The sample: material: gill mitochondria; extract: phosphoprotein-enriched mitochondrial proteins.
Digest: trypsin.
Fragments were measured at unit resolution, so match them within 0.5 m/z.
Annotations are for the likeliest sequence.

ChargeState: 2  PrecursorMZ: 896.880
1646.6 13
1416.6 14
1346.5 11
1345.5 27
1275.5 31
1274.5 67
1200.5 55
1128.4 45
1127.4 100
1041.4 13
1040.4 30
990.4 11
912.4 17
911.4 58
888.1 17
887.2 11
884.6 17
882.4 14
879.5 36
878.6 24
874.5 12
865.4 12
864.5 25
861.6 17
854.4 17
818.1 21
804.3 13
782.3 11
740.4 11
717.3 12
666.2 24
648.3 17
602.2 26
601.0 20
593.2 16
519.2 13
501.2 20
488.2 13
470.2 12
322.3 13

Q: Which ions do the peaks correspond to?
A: 593.2 = y5, 740.4 = y6, 854.4 = y7, 911.4 = y8, 1040.4 = y9, 1127.4 = y10, 1274.5 = y11, 1345.5 = y12, 1416.6 = y13, 782.3 = y14 2+, 818.1 = y15 2+, 519.2 = b6, 666.2 = b7, 882.4 = b9, 1200.5 = b12, 1646.6 = b16, 501.2 = b6-H2O, 648.3 = b7-H2O, 888.1 = parent-H2O 2+, 912.4 = y8 M+1, 1041.4 = y9 M+1, 1128.4 = y10 M+1, 1275.5 = y11 M+1, 1346.5 = y12 M+1

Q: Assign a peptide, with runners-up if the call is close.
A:
- SAAM(+15.99)AAFSEGNFDEAMK (confidence 99%)

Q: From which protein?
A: Hsc70-interacting protein (CGI_10002862, K1PZU1), residues 82 to 98.

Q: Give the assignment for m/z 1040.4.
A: Assignment for m/z 1040.4: y9, i.e. the last 9 residues (EGNFDEAMK), charge 1+.